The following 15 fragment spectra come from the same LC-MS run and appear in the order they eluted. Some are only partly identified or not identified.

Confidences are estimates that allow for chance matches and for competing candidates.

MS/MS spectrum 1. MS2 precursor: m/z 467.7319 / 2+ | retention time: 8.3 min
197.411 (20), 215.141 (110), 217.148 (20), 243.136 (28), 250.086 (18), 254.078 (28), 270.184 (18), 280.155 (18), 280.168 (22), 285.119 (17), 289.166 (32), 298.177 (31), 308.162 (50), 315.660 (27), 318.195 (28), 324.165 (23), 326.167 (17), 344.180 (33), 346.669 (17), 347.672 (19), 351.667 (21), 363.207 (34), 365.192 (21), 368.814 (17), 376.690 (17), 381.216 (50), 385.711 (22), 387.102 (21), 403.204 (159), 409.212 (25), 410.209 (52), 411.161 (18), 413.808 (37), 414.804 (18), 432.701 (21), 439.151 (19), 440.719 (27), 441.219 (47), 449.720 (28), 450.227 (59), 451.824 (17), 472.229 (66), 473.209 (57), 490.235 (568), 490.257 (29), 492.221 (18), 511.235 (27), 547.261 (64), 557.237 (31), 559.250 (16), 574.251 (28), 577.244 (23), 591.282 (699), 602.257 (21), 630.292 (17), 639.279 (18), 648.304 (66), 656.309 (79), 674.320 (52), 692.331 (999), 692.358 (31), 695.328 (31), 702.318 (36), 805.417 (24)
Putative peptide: ELTTSNNR
Confidence: 99%
Alternatives: none close
Peak annotations: a2 at 215.141; b2 at 243.136; y2 at 289.166; b3-18 at 326.167; b3 at 344.180; y6(2+) at 346.669; y3 at 403.204; y4-18 at 472.229; y4-17 at 473.209; y4 at 490.235; y5-17 at 574.251; y5 at 591.282; y6-18 at 674.320; y6 at 692.331; y7 at 805.417

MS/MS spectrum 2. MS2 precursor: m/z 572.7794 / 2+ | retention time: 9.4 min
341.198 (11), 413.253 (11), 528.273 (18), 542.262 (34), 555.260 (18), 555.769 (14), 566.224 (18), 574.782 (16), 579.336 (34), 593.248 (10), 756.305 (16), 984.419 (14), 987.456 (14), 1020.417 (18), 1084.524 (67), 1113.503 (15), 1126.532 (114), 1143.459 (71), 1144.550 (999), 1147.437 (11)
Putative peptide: GNKIDHVPAR + a calcium ion in place of two protons (+37.947 Da) (site open)
Confidence: 40%
Alternatives: none close
Peak annotations: b4 at 413.253; b5 at 566.224; y5 at 579.336; precursor at 1144.550

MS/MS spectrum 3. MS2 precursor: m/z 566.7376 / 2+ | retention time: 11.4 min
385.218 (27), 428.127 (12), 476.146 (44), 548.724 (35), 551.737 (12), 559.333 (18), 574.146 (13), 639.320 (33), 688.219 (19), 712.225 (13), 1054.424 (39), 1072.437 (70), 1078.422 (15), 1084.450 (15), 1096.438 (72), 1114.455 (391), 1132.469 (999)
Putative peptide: SFGEDREVR with a calcium ion in place of two protons (+37.947 Da); the site is not settled
Confidence: 25%
Alternatives: none close
Peak annotations: y3-18 at 385.218; y4 at 559.333; b5 at 574.146; b6-18 at 712.225; precursor at 1132.469

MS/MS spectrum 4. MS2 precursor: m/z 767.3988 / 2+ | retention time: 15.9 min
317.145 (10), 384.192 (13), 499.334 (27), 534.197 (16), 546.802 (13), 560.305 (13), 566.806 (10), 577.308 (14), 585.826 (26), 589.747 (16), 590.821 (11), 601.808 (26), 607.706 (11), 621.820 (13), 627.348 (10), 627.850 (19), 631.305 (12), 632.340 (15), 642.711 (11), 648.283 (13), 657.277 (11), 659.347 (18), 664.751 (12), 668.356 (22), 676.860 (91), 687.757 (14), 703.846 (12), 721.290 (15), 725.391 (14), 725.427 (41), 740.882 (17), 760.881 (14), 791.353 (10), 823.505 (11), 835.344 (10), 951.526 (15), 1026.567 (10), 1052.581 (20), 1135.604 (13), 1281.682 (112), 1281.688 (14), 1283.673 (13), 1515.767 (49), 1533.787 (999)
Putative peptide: KLTRPEPETTQAY
Confidence: 99%
Alternatives: none close
Peak annotations: b4 at 499.334; b10(2+) at 577.308; b11-18(2+) at 632.340; b12-17(2+) at 668.356; b12(2+) at 676.860; b6 at 725.427; y7-18 at 791.353; b8 at 951.526; b9 at 1052.581; b10-18 at 1135.604; b11 at 1281.682; precursor at 1533.787

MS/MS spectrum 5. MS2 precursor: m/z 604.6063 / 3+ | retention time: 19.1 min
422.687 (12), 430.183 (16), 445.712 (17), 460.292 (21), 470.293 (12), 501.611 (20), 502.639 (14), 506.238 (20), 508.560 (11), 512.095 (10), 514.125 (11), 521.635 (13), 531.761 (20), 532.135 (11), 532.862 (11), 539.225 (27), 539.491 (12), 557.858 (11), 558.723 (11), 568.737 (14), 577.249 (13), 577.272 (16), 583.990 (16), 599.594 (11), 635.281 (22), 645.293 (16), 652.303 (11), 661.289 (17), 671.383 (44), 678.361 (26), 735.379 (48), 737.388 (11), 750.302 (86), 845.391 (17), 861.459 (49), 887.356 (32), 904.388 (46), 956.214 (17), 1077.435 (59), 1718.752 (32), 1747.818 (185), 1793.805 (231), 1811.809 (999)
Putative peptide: RYADEDHW(kyn)GAM(ox)TALR
Confidence: 90%
Alternatives: none close
Peak annotations: y4 at 460.292; b4 at 506.238; y9(2+) at 531.761; b8(2+) at 539.225; b9-18(2+) at 558.723; b5 at 635.281; y11-17(2+) at 645.293; y7-64 at 671.383; y6 at 678.361; y7 at 735.379; b6 at 750.302; y8-64 at 861.459; b7 at 887.356; b8 at 1077.435; precursor at 1811.809

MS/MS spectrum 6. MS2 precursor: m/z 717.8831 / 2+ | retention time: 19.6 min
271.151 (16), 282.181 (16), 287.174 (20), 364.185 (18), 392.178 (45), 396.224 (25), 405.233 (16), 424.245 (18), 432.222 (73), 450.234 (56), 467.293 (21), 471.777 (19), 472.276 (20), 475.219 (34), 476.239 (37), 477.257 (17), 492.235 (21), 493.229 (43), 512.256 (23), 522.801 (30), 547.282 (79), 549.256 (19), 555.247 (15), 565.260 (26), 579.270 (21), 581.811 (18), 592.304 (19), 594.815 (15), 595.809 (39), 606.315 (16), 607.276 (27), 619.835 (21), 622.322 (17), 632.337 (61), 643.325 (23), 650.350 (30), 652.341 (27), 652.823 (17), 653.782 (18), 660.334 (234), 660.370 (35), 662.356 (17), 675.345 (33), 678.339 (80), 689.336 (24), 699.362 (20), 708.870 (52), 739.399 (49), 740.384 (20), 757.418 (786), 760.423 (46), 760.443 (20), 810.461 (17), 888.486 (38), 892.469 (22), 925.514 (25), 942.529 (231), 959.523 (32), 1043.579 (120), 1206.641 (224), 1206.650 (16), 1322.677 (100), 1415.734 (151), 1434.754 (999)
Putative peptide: LDYTK(cam)PLANQSK
Confidence: 90%
Alternatives: none close
Peak annotations: int PLA at 282.181; a3 at 364.185; b3 at 392.178; int PLAN at 396.224; int YTK(cam)-18 at 432.222; int YTK(cam) at 450.234; y8(2+) at 471.777; y8(2+) isotope at 472.276; b4-18 at 475.219; y4 at 476.239; b4 at 493.229; y5 at 547.282; int DYTK(cam) at 565.260; b10-18(2+) at 592.304; y10-18(2+) at 594.815; a5 at 650.350; y11-18(2+) at 652.341; y11-17(2+) at 652.823; b5-18 at 660.334; y6 at 660.370; b5 at 678.339; precursor-18(2+) at 708.870; y7-18 at 739.399; y7-17 at 740.384; y7 at 757.418; b7 at 888.486; y8-17 at 925.514; y8 at 942.529; b8 at 959.523; y9 at 1043.579; y10 at 1206.650; precursor at 1434.754

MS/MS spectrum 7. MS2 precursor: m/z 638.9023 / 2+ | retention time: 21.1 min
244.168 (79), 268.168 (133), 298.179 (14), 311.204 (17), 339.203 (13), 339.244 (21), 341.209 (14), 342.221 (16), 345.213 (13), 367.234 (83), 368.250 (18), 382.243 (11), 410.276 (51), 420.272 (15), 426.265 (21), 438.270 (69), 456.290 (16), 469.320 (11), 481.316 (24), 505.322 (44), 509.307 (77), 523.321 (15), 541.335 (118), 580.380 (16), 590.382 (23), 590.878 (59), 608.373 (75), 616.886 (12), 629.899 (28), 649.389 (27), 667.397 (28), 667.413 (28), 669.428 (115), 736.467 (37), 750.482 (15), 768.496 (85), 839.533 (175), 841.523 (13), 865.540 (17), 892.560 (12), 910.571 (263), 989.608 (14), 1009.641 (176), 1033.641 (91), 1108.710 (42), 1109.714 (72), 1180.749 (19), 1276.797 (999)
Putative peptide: PAVVAAVKPVTPK
Confidence: 99%
Alternatives: none close
Peak annotations: y2 at 244.168; b3 at 268.168; y3 at 345.213; b4 at 367.234; a5 at 410.276; y8(2+) at 420.272; b5 at 438.270; a6 at 481.316; y10(2+) at 505.322; b6 at 509.307; y5-18 at 523.321; y5 at 541.335; a7 at 580.380; y12(2+) at 590.382; b7 at 608.373; precursor-18(2+) at 629.899; y6 at 669.428; b8 at 736.467; y7-18 at 750.482; y7 at 768.496; y8 at 839.533; y9-18 at 892.560; y9 at 910.571; y10 at 1009.641; b11 at 1033.641; y11 at 1108.710; precursor at 1276.797

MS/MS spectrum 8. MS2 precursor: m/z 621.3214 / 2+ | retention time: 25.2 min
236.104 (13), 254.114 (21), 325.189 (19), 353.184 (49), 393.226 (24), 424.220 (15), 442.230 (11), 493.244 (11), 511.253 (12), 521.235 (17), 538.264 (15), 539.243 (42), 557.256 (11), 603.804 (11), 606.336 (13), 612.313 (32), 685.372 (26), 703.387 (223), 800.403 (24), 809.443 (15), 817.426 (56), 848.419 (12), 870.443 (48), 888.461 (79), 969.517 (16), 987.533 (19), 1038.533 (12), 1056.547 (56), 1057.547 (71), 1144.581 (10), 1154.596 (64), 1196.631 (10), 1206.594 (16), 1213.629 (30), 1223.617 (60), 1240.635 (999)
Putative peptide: no confident match

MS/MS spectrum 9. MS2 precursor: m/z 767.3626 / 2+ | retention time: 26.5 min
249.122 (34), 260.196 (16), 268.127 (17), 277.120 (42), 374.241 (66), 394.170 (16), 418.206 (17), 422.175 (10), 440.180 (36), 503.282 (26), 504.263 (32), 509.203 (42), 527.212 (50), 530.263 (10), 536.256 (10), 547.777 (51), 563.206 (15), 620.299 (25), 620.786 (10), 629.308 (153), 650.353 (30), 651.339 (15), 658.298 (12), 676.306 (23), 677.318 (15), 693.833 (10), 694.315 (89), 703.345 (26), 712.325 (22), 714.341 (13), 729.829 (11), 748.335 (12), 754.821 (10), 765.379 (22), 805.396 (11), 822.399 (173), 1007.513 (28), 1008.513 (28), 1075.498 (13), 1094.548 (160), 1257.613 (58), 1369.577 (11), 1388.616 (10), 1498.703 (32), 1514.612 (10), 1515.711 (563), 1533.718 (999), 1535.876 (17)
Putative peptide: EFYSK(cam)GDFEGGLK
Confidence: 75%
Alternatives: none close
Peak annotations: a2 at 249.122; y2 at 260.196; b2 at 277.120; y4 at 374.241; b3-18 at 422.175; b3 at 440.180; y5 at 503.282; y9(2+) at 504.263; b4-18 at 509.203; b4 at 527.212; y10(2+) at 547.777; y11-18(2+) at 620.299; y11-17(2+) at 620.786; y11(2+) at 629.308; y6 at 650.353; y12-18(2+) at 693.833; b12(2+) at 694.315; b5 at 712.325; y7 at 765.379; y8 at 822.399; y9 at 1007.513; y9 isotope at 1008.513; y10 at 1094.548; y11 at 1257.613; precursor at 1533.718

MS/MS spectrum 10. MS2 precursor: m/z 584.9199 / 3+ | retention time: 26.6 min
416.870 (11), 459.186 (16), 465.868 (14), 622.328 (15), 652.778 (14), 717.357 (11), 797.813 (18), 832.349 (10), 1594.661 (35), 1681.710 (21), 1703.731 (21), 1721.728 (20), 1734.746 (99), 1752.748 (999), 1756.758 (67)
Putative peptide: ASAESLYQGGENYVAR with a calcium ion in place of two protons (+37.947 Da); the site is not settled
Confidence: 40%
Alternatives: none close
Peak annotations: y5 at 622.328; y15-18(2+) at 832.349; y14 at 1594.661; y15 at 1681.710; precursor at 1752.748

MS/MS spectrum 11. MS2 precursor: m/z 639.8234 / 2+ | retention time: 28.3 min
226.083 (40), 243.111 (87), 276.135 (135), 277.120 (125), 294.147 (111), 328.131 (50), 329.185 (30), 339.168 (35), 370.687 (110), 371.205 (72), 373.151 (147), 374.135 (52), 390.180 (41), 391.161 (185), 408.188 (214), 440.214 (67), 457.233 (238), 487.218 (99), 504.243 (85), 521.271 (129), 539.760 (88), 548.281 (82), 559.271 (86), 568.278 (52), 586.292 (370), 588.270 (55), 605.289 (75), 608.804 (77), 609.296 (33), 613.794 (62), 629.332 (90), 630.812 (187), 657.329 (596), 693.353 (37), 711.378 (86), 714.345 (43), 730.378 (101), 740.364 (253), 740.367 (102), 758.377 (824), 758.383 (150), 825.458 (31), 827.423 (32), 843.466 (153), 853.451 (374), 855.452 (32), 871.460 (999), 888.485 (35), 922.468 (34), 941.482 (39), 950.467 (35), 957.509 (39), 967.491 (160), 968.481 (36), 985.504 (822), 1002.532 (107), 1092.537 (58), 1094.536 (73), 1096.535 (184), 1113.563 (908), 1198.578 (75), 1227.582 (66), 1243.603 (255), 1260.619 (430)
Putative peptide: DRVSQATLNQF
Confidence: 99%
Alternatives: none close
Peak annotations: y2-18 at 276.135; y2-17 at 277.120; y2 at 294.147; b7-18(2+) at 370.687; b3 at 371.205; y3-17 at 391.161; y3 at 408.188; y4-17 at 504.243; y4 at 521.271; b10-18(2+) at 548.281; b5-18 at 568.278; b5 at 586.292; y5-17 at 605.289; a6 at 629.332; precursor-18(2+) at 630.812; b6 at 657.329; y6 at 693.353; a7 at 730.378; b7-18 at 740.367; b7 at 758.377; a8 at 843.466; b8-18 at 853.451; b8 at 871.460; a9 at 957.509; b9-18 at 967.491; b9-17 at 968.481; b9 at 985.504; b10-17 at 1096.535; b10 at 1113.563

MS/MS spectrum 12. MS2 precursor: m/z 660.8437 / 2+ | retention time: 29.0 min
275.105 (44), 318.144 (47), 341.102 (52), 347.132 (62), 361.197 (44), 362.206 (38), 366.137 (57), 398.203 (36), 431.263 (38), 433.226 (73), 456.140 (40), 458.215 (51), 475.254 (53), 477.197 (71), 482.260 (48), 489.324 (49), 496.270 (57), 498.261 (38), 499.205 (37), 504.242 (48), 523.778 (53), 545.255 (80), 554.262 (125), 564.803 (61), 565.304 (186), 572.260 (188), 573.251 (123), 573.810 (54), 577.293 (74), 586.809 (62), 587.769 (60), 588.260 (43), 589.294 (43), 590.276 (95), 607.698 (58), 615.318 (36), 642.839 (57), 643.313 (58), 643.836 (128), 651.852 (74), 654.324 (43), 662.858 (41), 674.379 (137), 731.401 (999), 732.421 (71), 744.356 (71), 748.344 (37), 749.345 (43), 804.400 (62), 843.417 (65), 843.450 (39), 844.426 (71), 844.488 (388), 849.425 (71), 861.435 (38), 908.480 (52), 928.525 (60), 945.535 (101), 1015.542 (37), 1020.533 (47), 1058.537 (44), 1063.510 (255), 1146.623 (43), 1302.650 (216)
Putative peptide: SSSNTLGDASLLR
Confidence: 75%
Alternatives: none close
Peak annotations: b5 at 477.197; y11-18(2+) at 564.803; y11-17(2+) at 565.304; b6-18 at 572.260; b6-17 at 573.251; y11(2+) at 573.810; b6 at 590.276; y6 at 674.379; y7 at 731.401; y8 at 844.488; y9-17 at 928.525; y9 at 945.535; y11 at 1146.623

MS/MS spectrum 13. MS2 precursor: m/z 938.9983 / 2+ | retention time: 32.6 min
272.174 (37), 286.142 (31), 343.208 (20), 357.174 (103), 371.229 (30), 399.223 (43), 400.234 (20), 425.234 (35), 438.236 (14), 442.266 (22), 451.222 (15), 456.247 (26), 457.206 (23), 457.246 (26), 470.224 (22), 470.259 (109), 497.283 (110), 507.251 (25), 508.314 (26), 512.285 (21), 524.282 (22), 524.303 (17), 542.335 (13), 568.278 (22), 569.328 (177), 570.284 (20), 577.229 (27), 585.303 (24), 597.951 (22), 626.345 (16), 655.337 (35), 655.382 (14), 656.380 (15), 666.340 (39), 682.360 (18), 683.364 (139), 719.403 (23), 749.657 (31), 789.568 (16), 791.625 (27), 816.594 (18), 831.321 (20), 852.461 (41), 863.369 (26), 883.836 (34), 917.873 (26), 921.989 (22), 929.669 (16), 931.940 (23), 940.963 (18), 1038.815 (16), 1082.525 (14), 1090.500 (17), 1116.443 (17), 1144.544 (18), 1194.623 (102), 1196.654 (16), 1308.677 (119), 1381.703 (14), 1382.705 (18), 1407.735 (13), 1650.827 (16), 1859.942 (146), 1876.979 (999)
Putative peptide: LGDLAVNPSGTGLGQPGAPR
Confidence: 99%
Alternatives: none close
Peak annotations: y2 at 272.174; b3 at 286.142; y3 at 343.208; int GDLA at 357.174; a4 at 371.229; b4 at 399.223; y4 at 400.234; a5 at 442.266; b5 at 470.259; y5 at 497.283; b6 at 569.328; b7-17 at 666.340; y7 at 682.360; b7 at 683.364; y9 at 852.461; y13 at 1194.623; y14 at 1308.677; y15 at 1407.735; precursor at 1876.979

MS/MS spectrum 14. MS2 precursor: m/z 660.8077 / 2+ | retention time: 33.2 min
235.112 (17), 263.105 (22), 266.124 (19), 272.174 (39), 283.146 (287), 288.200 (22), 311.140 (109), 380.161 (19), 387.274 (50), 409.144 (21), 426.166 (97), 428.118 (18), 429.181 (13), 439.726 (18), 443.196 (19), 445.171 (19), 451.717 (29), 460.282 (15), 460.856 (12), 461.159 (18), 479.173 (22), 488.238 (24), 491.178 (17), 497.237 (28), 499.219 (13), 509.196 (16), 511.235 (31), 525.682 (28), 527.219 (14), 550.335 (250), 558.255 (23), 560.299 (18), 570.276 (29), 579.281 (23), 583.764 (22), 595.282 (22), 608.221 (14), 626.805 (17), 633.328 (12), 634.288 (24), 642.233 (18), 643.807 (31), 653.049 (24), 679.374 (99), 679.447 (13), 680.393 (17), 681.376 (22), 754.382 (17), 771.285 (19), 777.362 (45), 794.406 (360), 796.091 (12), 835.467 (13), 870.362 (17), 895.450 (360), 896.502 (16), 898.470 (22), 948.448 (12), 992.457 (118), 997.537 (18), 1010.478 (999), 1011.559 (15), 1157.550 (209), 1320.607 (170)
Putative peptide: YFDTDEYVIR
Confidence: 99%
Alternatives: none close
Peak annotations: int FD at 263.105; a2 at 283.146; y2 at 288.200; b2 at 311.140; y3 at 387.274; b3 at 426.166; y8-17(2+) at 497.237; a4 at 499.219; b4-18 at 509.196; b4 at 527.219; y4 at 550.335; y9-18(2+) at 570.276; y9(2+) at 579.281; b5 at 642.233; y5 at 679.374; b6 at 771.285; y6 at 794.406; y7 at 895.450; y8-18 at 992.457; y8 at 1010.478; y9 at 1157.550; precursor at 1320.607

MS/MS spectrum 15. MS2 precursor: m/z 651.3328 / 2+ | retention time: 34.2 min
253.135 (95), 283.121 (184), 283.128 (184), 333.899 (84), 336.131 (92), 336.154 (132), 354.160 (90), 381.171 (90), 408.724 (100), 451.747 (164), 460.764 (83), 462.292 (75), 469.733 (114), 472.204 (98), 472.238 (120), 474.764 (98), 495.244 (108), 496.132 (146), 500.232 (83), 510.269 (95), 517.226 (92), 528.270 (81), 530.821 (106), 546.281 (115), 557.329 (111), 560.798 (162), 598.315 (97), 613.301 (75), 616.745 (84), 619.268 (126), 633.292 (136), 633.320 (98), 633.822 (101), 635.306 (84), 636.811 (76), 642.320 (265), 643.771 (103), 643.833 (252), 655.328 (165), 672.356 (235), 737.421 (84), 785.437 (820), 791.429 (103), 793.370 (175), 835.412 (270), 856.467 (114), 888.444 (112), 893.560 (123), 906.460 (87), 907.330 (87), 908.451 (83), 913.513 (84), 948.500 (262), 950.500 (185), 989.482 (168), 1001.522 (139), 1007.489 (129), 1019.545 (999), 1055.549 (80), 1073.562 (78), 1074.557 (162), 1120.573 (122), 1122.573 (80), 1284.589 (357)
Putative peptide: LDSDKLIYATY
Confidence: 99%
Alternatives: none close
Peak annotations: y2 at 283.128; y3-18 at 336.154; y3 at 354.160; b8(2+) at 474.764; b9(2+) at 510.269; y4 at 517.226; y9-18(2+) at 528.270; b10(2+) at 560.798; precursor-18(2+) at 642.320; b6-17 at 655.328; b6 at 672.356; b7 at 785.437; b8 at 948.500; b9-18 at 1001.522; b9 at 1019.545; y9-18 at 1055.549; y9 at 1073.562; b10 at 1120.573

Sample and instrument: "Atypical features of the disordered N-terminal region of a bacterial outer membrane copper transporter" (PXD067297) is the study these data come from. The sample was prepared from Caulobacter vibrioides NA1000. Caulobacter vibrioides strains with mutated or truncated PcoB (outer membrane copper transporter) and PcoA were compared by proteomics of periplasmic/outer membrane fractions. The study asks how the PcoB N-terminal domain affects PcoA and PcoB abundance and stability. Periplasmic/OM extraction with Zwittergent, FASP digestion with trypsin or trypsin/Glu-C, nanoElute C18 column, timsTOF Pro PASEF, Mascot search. Peptides were produced with trypsin as the protease. Note that the instrument was timsTOF Pro.